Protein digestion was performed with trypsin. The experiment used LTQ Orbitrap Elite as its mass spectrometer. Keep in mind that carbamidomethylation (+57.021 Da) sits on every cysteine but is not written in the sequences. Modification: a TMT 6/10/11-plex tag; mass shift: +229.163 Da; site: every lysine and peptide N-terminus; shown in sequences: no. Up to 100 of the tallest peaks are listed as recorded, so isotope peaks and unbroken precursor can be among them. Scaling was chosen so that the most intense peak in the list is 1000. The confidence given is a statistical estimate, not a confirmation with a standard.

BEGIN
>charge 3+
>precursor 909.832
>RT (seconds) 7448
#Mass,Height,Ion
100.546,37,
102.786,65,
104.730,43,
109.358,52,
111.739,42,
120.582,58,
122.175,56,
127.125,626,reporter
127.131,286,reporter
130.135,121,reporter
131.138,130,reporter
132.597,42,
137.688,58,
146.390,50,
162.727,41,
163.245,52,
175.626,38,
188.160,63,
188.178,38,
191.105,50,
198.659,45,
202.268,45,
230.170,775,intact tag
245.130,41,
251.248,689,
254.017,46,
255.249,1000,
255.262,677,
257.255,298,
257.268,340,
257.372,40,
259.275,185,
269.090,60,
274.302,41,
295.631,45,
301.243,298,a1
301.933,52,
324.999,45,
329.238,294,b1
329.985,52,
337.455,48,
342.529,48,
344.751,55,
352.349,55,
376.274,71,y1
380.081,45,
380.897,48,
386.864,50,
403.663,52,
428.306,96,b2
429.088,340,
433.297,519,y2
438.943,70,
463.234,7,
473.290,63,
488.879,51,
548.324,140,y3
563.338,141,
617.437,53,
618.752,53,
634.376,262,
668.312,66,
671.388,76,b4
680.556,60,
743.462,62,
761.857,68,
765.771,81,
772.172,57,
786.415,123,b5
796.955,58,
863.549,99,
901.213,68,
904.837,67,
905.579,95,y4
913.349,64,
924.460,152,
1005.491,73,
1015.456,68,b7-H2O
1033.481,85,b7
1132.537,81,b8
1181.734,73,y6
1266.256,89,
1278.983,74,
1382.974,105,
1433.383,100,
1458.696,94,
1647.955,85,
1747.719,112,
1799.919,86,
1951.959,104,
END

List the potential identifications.
VVNEDCSVISDVYIKN[Deamidated]GK - very strong

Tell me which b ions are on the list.
b1, b2, b4, b5, b7 and b8.

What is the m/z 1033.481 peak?
m/z 1033.481 is identified as b7, representing the first 7 residues (VVNEDCS), charge 1+.